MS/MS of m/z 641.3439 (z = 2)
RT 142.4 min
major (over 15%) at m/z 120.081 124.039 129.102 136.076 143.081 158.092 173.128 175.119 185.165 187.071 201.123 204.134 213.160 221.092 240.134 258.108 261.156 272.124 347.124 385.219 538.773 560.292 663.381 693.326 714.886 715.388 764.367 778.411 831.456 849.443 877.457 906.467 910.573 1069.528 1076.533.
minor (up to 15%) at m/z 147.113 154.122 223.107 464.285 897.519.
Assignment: none found
Observed mass: 1280.673 Da

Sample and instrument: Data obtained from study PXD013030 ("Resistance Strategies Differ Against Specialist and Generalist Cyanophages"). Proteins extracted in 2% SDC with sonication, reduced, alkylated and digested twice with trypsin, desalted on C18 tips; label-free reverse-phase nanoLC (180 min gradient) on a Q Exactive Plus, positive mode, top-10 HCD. The sample: organism: Synechococcus; treatment: cyanophage infection. Digested with trypsin. Peptides were fragmented with HCD.